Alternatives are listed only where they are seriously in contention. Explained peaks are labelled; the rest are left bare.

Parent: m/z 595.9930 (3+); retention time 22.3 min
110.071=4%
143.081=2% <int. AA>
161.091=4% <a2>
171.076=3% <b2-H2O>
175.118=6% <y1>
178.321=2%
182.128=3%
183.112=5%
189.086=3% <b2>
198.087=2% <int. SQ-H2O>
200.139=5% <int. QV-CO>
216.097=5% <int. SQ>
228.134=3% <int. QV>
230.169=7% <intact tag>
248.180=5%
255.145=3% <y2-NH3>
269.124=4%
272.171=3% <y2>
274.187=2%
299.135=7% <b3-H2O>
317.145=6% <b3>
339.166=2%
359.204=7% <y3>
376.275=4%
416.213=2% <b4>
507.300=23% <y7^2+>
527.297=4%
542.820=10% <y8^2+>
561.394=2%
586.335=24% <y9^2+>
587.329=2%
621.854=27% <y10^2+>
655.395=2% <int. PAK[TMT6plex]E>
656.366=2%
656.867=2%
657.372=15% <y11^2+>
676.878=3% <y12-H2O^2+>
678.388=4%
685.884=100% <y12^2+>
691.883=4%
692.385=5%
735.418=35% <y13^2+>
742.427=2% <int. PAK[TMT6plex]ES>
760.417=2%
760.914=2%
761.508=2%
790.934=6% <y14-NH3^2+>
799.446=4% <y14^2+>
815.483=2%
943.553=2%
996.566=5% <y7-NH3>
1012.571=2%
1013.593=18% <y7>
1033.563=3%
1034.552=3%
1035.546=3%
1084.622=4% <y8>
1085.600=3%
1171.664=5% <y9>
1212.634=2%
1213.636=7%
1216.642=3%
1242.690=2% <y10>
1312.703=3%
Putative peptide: TSQVGAASAPAK[TMT6plex]ESPR (0.99)
Chemical formula: C72[13C]4H129N22[15N]O26
Theoretical neutral mass: 1784.9584 Da
Mass error: -0.7 ppm
Cleavages seen: 11 of 15
Protein: Treacle protein (TCOF1, Q13428)
Taxon: Homo sapiens
Precursor neutral mass: 1784.957 Da
Order not shown by the fragments: T1-S2, P10-E13

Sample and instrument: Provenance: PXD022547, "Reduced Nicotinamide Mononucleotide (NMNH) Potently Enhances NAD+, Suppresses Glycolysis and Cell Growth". Sample: Homo sapiens. Sample conditions: material: cultured cells. Peptides were produced with trypsin as the protease. Instrument and fragmentation method: Orbitrap Fusion Lumos, HCD.